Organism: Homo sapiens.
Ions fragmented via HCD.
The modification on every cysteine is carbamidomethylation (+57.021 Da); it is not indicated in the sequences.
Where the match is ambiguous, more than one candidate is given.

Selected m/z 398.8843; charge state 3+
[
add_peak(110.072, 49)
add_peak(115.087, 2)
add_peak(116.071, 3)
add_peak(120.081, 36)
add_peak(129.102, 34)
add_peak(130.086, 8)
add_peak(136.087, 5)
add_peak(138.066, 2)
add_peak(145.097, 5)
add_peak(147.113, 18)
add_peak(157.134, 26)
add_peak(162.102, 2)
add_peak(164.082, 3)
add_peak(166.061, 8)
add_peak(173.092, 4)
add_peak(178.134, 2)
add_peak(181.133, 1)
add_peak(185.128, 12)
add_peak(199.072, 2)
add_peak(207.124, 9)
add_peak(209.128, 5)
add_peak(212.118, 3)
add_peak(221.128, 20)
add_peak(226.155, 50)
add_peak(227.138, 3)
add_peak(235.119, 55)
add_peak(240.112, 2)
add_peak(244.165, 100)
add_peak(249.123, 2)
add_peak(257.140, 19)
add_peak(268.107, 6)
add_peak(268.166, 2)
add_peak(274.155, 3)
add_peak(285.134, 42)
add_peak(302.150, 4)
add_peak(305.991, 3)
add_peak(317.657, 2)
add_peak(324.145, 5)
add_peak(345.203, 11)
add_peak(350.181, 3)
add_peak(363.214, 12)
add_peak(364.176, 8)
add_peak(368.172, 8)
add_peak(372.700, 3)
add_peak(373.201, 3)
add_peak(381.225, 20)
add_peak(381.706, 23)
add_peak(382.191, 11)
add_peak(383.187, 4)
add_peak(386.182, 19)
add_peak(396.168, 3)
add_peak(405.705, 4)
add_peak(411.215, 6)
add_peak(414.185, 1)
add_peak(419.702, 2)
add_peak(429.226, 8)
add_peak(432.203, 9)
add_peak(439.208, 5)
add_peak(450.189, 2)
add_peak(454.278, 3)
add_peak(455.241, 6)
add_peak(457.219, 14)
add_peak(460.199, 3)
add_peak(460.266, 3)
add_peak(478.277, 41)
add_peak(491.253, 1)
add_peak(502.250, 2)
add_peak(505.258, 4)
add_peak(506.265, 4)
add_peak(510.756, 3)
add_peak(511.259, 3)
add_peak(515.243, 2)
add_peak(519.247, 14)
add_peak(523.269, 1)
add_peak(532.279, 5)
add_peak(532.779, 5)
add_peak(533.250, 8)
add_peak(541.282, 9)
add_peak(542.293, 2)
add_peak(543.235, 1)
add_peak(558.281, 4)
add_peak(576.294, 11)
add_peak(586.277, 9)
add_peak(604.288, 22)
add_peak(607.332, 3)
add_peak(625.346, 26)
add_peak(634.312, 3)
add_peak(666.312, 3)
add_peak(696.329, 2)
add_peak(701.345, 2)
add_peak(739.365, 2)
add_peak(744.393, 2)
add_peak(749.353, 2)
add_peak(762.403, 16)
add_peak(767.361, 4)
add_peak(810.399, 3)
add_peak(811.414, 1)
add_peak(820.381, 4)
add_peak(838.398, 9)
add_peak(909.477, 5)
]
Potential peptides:
- IATFHFPHPK 0.99
Modifications: none
Chemical formula: C59H83N15O12
Precursor mass error: -2.9 ppm
Matched intensity: 75%
From protein: Torsin-3A (TOR3A, Q9H497)
Protein's organism: Homo sapiens
Precursor neutral mass: 1193.631 Da
Peak annotations:
110.072,imm(H)
120.081,imm(F)
129.102,y1-18
130.086,y1-17
145.097,internal AT-28
147.113,y1
157.134,a2
173.092,internal AT
185.128,b2
207.124,internal PH-28
221.128,internal TF-28
226.155,y2-18
227.138,y2-17
235.119,internal PH
244.165,y2
249.123,internal TF
257.140,internal FH-28
268.166,b3-18
285.134,internal FH
350.181,b6-18(2+)
363.214,y3-18
368.172,internal TFH-18
381.225,y3
381.706,y6(2+)
386.182,internal TFH
432.203,internal FHF
455.241,y7(2+)
457.219,internal ATFH
460.266,y4-18
478.277,y4
519.247,internal HFPH
532.279,y9-18(2+)
532.779,y9-18(2+) iso1
533.250,internal TFHF
541.282,y9(2+)
625.346,y5
762.403,y6
909.477,y7